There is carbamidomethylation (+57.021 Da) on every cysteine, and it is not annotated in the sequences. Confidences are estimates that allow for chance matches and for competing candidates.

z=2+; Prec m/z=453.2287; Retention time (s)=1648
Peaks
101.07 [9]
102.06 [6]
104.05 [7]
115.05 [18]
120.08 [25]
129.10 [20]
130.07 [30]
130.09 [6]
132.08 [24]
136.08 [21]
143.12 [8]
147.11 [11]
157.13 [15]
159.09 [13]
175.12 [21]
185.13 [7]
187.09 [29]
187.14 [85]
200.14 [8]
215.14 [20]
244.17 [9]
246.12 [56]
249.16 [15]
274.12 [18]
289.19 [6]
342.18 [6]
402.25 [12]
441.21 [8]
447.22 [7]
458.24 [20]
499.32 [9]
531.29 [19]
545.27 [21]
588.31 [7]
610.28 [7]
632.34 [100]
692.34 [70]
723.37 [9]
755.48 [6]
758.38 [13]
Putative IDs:
1. SWTENLR (highly likely, 90%)
Mods: none; Error: +2.8 ppm; Share of listed intensity explained: 31%; Bond coverage: 4 of 6; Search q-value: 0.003; Source protein: Eukaryotic translation initiation factor 4E-1A-like (LOC116296743, A0A6P8HZ20); Location: 57-63; Precursor neutral mass: 904.443 Da
Interpreted peaks:
102.06	immonium E
159.09	immonium W
175.12	y1
246.12	a2
274.12	b2
402.25	y3
531.29	y4
632.34	y5

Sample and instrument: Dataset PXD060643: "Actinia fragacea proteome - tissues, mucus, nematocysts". Derived from Actinia fragacea. Sample conditions: extract: SDT buffer protein extract, trypsin digest. Cleavage enzyme: trypsin. Instrument: Q Exactive HF, HCD.